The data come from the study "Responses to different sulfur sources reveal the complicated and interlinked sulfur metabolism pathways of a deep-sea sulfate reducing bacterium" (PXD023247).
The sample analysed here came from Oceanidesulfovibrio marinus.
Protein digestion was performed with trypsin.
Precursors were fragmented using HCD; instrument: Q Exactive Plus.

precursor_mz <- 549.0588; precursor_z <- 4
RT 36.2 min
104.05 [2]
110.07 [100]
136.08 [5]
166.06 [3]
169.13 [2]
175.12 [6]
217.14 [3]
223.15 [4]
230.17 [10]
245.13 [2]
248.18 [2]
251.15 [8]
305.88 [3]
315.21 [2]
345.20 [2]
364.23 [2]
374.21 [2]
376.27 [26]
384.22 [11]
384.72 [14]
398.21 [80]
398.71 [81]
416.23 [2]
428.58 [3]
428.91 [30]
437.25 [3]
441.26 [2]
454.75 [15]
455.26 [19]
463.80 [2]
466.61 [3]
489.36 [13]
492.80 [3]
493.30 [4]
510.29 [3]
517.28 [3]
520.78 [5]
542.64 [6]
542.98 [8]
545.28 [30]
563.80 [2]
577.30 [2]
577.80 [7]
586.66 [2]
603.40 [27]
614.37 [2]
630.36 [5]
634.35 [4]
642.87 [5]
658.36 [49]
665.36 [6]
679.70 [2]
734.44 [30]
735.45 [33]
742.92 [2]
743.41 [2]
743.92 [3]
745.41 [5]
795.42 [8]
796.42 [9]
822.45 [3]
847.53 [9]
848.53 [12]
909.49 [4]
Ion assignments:
y1 +R 175.12
y3 +YV 437.25
y5 +DL 665.36
y7 +LM 909.49
b4^3+ 315.21
b7^2+ +PED 642.87
b7^3+ 428.91
b8^3+ +L 466.61
b9^3+ +M 510.29
b10^2+ +D 822.45
b4-NH3^2+ 463.80
b7-NH3^2+ 634.35
Imm-M 104.05
Imm-Y 136.08
whole tag 230.17
Match: [TMT6plex]-RAEK[TMT6plex]PEDLMDLYVR
Confidence: 90%
Elemental formula: C91[13C]8H163N23[15N]2O28S
Precursor mass error: +1.4 ppm
Explained intensity: 12%
Bonds covered: 7 of 13
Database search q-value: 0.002
Source protein: Glutamyl-tRNA(Gln) amidotransferase subunit A (gatA, A0ABX6NMF5)
Species: Oceanidesulfovibrio marinus
Order taken from the database: R1-K4, P5-D7, Y12-V13